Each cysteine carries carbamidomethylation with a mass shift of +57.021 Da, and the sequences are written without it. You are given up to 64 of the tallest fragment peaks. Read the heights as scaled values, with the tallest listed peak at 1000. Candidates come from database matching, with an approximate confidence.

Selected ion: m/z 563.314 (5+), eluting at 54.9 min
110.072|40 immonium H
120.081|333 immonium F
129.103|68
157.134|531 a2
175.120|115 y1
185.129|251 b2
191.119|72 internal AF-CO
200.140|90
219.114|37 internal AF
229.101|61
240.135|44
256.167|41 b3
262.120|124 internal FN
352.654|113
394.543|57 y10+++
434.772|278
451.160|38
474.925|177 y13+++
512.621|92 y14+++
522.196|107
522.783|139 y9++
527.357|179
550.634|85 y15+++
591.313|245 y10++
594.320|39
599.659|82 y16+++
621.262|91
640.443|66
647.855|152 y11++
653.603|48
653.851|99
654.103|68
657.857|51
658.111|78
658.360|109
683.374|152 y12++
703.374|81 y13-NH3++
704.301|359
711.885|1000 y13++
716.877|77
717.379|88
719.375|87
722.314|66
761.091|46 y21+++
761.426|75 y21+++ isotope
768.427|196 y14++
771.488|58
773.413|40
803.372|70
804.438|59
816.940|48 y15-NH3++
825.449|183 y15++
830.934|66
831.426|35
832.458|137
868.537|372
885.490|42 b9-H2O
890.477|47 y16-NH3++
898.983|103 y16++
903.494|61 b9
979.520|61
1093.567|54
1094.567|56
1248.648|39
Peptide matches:
* ALAFEKGSVLFNIGALHTQIGARQDR | 99%
PTMs: none
Formula: C125H202N38O36
Intensity explained: 58%
Organism: Homo sapiens

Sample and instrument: The sample was sourced from Homo sapiens. Enzyme: trypsin. MS/MS fragmentation: HCD.